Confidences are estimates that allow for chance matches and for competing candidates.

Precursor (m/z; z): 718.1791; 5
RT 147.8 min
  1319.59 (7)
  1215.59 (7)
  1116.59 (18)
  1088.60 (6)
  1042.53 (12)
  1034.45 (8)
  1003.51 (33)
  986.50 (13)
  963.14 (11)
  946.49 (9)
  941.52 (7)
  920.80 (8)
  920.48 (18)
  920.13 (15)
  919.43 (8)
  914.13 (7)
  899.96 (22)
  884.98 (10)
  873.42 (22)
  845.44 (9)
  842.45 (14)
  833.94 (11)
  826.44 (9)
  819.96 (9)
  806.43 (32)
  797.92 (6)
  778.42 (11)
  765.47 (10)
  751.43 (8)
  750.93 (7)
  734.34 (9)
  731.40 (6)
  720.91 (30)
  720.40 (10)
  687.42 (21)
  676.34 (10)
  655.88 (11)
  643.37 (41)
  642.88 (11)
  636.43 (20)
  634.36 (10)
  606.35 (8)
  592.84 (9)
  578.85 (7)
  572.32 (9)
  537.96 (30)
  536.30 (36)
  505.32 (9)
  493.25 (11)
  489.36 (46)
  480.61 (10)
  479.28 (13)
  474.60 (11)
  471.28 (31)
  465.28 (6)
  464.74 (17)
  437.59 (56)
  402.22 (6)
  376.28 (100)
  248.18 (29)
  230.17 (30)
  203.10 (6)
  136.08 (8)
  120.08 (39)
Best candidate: [TMT6plex]-VREITENLM[Oxidation]ATGDLDQDGRISFDEFIK[TMT6plex]
Reliability: 90%
Elemental formula: C150[13C]8H254N38[15N]2O52S
Calculated mass: 3585.8391 Da
Cleavages seen: 12 of 26
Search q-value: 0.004
Protein match: Plastin-2 (LCP1, P13796)
Organism: Homo sapiens
Residues whose order the peaks leave open: V1-E6, M9-T11, G12-L14, G18-D23
Peak identities: 120.08 is imm F, 230.17 is tag ion, 376.28 is y1, 479.28 is b6^2+, 489.36 is y2, 536.30 is b7^2+, 592.84 is b8^2+, 636.43 is y3, 720.91 is y10^2+, 765.47 is y4, 778.42 is y11^2+, 833.94 is y12-NH3^2+, 842.45 is y12^2+, 899.96 is y13^2+, 1042.53 is y16^2+

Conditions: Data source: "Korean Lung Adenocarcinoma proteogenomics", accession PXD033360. Organism(s): Homo sapiens. Recorded for this sample: material: lung tissue; clinical group: never-smoker lung adenocarcinoma without EGFR or ALK alteration; extract: tryptic peptides, high-pH reversed-phase fraction, global proteome; fraction: 12. The protein sample was treated with trypsin for digestion. Instrument used: Q Exactive. Fragmentation used: HCD.